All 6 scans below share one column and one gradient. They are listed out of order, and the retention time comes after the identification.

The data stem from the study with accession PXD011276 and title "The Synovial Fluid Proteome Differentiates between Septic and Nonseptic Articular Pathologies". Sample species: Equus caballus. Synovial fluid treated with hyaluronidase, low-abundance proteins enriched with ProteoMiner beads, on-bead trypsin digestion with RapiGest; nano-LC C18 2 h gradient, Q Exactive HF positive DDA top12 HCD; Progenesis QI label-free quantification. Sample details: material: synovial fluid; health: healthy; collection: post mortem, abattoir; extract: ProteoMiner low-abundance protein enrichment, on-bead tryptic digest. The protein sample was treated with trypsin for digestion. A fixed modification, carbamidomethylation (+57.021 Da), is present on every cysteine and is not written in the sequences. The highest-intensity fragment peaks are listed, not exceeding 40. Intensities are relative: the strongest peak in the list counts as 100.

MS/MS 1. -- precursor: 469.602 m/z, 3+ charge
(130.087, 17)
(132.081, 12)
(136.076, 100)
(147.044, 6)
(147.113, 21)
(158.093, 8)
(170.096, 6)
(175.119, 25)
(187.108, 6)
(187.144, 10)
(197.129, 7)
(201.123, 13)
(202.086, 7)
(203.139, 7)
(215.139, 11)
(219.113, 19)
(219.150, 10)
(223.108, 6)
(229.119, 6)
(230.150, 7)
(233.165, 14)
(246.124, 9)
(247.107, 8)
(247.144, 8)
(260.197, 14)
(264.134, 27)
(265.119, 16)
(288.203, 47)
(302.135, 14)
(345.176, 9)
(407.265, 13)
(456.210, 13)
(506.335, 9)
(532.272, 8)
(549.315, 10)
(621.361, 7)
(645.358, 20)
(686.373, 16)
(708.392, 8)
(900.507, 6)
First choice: TKDLQLSDVFLK
Chance of being right: 0.99
Runners-up: none found
Interpreted peaks: 147.113 (y1); 130.087 (y1-NH3); 260.197 (y2); 407.265 (y3); 345.176 (b3); 506.335 (y4); 708.392 (y6); 621.361 (y5); 230.150 (b2)
tR = 44.0 min

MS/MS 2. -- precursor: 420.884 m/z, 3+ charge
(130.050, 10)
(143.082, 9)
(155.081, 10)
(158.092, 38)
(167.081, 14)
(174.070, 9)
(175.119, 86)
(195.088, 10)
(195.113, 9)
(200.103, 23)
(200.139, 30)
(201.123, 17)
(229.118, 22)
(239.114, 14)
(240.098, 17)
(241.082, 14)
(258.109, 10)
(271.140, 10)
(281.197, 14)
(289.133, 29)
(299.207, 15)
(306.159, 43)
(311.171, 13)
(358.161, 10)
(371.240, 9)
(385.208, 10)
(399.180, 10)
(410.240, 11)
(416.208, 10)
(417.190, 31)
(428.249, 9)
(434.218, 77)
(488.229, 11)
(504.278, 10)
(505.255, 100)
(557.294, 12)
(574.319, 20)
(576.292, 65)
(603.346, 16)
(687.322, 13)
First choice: AKVEEQAAQMR
Chance of being right: 0.99
Runners-up: none found
Interpreted peaks: 505.255 (y4); 175.119 (y1); 434.218 (y3); 576.292 (y5); 306.159 (y2); 158.092 (y1-NH3); 417.190 (y3-NH3); 200.139 (b2); 289.133 (y2-NH3); 200.103 (int. QA); 229.118 (int. VE); 240.098 (int. EQ-H2O); 201.123 (int. VE-CO); 299.207 (b3); 281.197 (b3-H2O); 687.322 (y6-NH3); 557.294 (b5); 410.240 (b4-H2O); 488.229 (y4-NH3); 358.161 (int. VEE); 271.140 (int. QAA); 416.208 (y3-H2O); 258.109 (int. EQ); 428.249 (b4); 143.082 (int. AA)
tR = 17.4 min

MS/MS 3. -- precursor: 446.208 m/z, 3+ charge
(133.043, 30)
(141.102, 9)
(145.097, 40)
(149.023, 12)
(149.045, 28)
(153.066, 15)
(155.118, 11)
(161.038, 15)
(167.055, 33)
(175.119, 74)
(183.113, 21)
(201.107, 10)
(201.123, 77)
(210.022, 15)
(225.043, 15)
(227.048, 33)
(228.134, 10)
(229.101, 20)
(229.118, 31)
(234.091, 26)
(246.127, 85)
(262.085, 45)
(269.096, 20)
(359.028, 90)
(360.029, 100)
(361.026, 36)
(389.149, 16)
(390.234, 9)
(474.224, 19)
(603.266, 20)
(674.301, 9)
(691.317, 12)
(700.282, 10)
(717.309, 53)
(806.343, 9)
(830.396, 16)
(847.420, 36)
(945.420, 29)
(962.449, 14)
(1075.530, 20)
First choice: TCIDINECRR
Chance of being right: 0.99
Runners-up: none found
Interpreted peaks: 246.127 (y3²⁺); 175.119 (y1); 262.085 (b2); 847.420 (y6); 133.043 (imm. C(cam)); 945.420 (y7-NH3); 234.091 (a2); 1075.530 (y8); 603.266 (y4-NH3); 474.224 (y3-NH3); 389.149 (int. CID); 830.396 (y6-NH3); 962.449 (y7)
tR = 22.0 min

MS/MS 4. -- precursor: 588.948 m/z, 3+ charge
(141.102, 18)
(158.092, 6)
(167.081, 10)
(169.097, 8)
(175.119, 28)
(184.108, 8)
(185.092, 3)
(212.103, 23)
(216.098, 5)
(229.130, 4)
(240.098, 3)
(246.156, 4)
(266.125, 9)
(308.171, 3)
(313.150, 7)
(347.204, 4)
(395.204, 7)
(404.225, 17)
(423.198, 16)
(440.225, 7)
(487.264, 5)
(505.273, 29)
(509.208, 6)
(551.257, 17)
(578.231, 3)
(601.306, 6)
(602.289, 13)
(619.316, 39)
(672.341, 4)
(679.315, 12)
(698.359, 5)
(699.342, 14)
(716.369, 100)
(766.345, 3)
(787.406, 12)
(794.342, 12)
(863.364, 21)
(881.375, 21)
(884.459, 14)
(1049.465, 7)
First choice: DGLHQQDSPAPNTGTAR
Chance of being right: 0.99
Runners-up: none found
Interpreted peaks: 716.369 (y7); 619.316 (y6); 505.273 (y5); 175.119 (y1); 212.103 (b4²⁺); 863.364 (b8-H2O); 881.375 (b8); 141.102 (int. PA-CO); 404.225 (y4); 551.257 (b5); 423.198 (b4); 699.342 (y7-NH3); 884.459 (y9); 602.289 (y6-NH3); 794.342 (b7); 679.315 (b6); 787.406 (y8); 167.081 (int. SP-H2O); 266.125 (int. HQ); 169.097 (int. PA); 395.204 (a4); 313.150 (int. PNT); 1049.465 (b10); 509.208 (int. HQQD); 158.092 (y1-NH3); 601.306 (y6-H2O); 698.359 (y7-H2O); 216.098 (int. NT); 487.264 (y5-H2O); 246.156 (y2); 347.204 (y3); 229.130 (y2-NH3); 308.171 (int. GLH); 766.345 (a7); 185.092 (int. SP)
tR = 19.9 min

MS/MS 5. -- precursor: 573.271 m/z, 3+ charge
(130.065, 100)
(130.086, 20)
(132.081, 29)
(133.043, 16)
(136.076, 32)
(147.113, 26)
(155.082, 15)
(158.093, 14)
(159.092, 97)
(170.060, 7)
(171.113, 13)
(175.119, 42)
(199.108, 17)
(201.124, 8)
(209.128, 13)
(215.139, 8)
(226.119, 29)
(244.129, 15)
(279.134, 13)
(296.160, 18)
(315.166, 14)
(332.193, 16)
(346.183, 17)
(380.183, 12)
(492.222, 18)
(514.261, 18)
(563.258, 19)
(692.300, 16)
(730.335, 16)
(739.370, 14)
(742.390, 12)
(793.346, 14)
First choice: GNDKVPGAWTEACGQK
Chance of being right: 0.99
Runners-up: none found
Interpreted peaks: 159.092 (imm. W); 226.119 (int. PGA); 147.113 (y1); 130.086 (y1-NH3); 563.258 (y5); 492.222 (y4); 514.261 (b5); 692.300 (y6); 332.193 (y3); 133.043 (imm. C(cam)); 739.370 (b8); 315.166 (y3-NH3); 793.346 (y7)
tR = 26.9 min

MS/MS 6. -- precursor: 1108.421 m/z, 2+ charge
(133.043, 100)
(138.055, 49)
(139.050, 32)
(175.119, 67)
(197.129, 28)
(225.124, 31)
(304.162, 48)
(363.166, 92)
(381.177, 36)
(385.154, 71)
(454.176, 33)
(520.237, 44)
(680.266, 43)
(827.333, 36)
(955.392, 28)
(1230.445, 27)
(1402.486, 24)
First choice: (pyro)-QLCSLDNGDCDQFCSEER
Chance of being right: 0.99
Runners-up: none found
Interpreted peaks: 133.043 (imm. C(cam)); 385.154 (b3); 175.119 (y1); 304.162 (y2); 520.237 (y4); 680.266 (y5); 827.333 (y6); 454.176 (b4-H2O); 225.124 (b2); 955.392 (y7); 197.129 (a2); 1230.445 (y9); 1402.486 (y11)
tR = 51.2 min